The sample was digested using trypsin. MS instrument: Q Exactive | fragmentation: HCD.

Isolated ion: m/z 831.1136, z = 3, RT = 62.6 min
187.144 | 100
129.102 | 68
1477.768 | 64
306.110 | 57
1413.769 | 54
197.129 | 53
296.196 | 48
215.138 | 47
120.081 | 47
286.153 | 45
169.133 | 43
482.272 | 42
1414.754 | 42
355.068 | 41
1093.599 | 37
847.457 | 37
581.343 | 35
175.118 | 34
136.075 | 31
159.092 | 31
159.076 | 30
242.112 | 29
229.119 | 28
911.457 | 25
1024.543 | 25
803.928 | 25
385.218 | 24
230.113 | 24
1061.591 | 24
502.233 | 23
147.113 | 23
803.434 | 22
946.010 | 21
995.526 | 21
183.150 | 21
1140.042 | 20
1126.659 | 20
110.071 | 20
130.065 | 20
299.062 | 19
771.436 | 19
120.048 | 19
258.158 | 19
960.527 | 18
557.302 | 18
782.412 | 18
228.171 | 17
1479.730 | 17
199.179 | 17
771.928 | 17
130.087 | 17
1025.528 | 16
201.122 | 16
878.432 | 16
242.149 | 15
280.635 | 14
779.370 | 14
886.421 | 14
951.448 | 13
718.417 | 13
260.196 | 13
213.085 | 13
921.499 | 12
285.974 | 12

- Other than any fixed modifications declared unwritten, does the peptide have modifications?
  Yes, as follows: oxidation on M3 and oxidation on M17.

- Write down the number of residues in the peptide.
  A total of 21 residues.

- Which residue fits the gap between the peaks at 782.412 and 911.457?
  The spacing comes out at 129.045. That corresponds to glutamate (E), residue mass 129.043.

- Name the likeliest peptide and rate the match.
  1. TGM[Oxidation]PVVWVKPDQLLEVM[Oxidation]TFLR	fairly confident, 90%

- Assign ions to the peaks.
  175.118,y1
782.412,y6
911.457,y7
1024.543,y8
1477.768,y12
803.434,y13^2
946.010,y15^2
995.526,y16^2
1093.599,y18^2
159.076,b2
306.110,b3
502.233,b5
718.417,y6-CH4SO
847.457,y7-CH4SO
1413.769,y12-CH4SO
771.436,y13-CH4SO^2
242.112,b3-CH4SO
296.196,int PVV
482.272,int PVVW
581.343,int PVVWV
120.081,immonium F
159.092,immonium W
803.928,y13^2+i

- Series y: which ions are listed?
  y1, y6, y7, y8, y12, y13, y15, y16 and y18.

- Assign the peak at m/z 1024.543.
  The signal at m/z 1024.543 corresponds to y8, namely the last 8 residues (LEVMTFLR), charge 1+.

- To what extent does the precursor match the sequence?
  The calculated m/z comes out at 831.1078, for an error of +7.0 ppm.